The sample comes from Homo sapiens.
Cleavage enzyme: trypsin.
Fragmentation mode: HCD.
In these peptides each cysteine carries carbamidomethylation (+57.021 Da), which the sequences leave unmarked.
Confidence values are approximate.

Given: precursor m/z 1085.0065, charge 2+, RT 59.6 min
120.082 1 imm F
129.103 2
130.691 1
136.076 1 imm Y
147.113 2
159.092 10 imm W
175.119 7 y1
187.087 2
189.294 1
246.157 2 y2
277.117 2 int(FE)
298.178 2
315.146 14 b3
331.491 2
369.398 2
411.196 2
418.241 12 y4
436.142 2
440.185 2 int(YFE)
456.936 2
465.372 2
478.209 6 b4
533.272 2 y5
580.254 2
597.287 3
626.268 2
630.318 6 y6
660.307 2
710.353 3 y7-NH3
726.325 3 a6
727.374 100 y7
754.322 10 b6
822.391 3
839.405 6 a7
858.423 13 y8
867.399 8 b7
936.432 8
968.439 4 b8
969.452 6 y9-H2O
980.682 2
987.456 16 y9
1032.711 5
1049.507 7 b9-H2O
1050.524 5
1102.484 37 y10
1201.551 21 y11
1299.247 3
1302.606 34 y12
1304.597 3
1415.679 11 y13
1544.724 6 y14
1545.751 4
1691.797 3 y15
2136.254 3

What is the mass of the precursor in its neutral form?
Subtract 1.00728 from the m/z and multiply the result by 2: 2167.998 Da.

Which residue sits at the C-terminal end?
Arginine, symbol R.

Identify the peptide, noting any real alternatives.
GAWYFEITVDEMPPDTAAR (secure, 99%)

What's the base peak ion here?
m/z 727.374 is due to y7, that is, the last 7 residues (PPDTAAR), charge 1+.

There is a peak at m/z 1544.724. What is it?
Ion: y14. m/z: 1544.724. Corresponds to the last 14 residues (EITVDEMPPDTAAR), charge 1+.